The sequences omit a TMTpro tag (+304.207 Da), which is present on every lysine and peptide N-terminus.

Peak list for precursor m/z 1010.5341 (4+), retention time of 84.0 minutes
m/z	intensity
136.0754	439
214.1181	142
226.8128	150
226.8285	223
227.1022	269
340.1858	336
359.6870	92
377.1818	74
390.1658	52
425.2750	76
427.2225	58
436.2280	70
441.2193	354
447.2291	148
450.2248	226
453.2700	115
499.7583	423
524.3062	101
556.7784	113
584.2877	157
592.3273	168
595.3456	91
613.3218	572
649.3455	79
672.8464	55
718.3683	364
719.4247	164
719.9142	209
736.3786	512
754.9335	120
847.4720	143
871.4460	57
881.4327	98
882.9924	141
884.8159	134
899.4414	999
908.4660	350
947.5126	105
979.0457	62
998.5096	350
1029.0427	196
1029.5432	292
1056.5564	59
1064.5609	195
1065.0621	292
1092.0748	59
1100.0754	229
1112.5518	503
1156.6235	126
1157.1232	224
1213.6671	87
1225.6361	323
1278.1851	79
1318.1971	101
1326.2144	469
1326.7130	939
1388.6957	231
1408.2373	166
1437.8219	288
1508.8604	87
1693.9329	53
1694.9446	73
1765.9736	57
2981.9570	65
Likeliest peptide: TADGSYVNLYPELLAAYEAGQAPKPNIHGNTR - 0.99
Chemical formula: C168[13C]14H282N44[15N]4O55
Calculated monoisotopic mass: 4038.1096 Da
Matched intensity: 73%
Bond coverage: 20 of 31
Measured neutral mass: 4038.107 Da
Order not fixed by the main ion series: T1-D3, P11-L13, G20-Q21, P23-K24, P25-I27, G29-R32
Labelled peaks:
* 447.2291 = y4
* 584.2877 = y5
* 908.4660 = y8
* 1437.8219 = y10
* 1508.8604 = y11
* 754.9335 = y11²⁺
* 1693.9329 = y13
* 847.4720 = y13²⁺
* 882.9924 = y14²⁺
* 947.5126 = y15²⁺
* 1029.0427 = y16²⁺
* 1064.5609 = y17²⁺
* 1100.0754 = y18²⁺
* 1156.6235 = y19²⁺
* 1326.2144 = y22²⁺
* 592.3273 = b3
* 649.3455 = b4
* 736.3786 = b5
* 899.4414 = b6
* 998.5096 = b7
* 1112.5518 = b8
* 1225.6361 = b9
* 1388.6957 = b10
* 340.1858 = y6-H2O²⁺
* 718.3683 = b5-H2O
* 881.4327 = b6-H2O
* 871.4460 = a6
* 214.1181 = int VN
* 227.1022 = int PE
* 377.1818 = int YVN
* 390.1658 = int YPE
* 453.2700 = int PELL
* 524.3062 = int PELLA
* 595.3456 = int PELLAA
* 136.0754 = immonium Y
* 1029.5432 = y16²⁺ isotope
* 1065.0621 = y17²⁺ isotope
* 1157.1232 = y19²⁺ isotope
* 1326.7130 = y22²⁺ isotope
* 1694.9446 = y13 isotope

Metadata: The enzyme used for digestion was trypsin. Acquisition instrument: Orbitrap Fusion Lumos.